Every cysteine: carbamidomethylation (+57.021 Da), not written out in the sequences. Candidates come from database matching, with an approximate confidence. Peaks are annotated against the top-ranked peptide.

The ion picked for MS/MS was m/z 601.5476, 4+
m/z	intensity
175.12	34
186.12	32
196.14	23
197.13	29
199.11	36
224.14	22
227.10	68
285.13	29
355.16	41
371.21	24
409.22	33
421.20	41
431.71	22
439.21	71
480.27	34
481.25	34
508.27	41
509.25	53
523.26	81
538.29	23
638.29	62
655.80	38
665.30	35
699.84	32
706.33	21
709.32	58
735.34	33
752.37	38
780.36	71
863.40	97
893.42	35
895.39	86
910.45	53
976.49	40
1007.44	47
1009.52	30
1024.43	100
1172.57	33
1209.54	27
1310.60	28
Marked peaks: 175.12 (y_1) | 186.12 (int GK) | 199.11 (int PE-CO) | 227.10 (int PE) | 285.13 (int FH) | 355.16 (int PEQ) | 409.22 (y_3) | 509.25 (b_4-H2O) | 523.26 (y_4) | 638.29 (y_5) | 709.32 (y_6) | 735.34 (b_6-H2O) | 780.36 (y_7) | 863.40 (b_7-H2O) | 895.39 (y_8) | 976.49 (b_8-H2O) | 1024.43 (y_9) | 1209.54 (y_11)
Peptide candidates: {"ELFHPEQLISGKEDAAN(deam)NYAR": "85%", "anything else": "15%"}
Theoretical neutral mass: 2402.1503 Da
Precursor mass error: +4.6 ppm
Neutral mass: 2402.161 Da

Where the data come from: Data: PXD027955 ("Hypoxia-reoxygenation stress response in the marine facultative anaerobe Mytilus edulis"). Origin (species): Mytilus edulis. Recorded for this sample: material: digestive gland mitochondria; extract: phosphoprotein enrichment; treatment: hypoxia-reoxygenation (10 min anoxia, 15 min reoxygenation). Protein digestion was performed with trypsin. MS used: Q Exactive.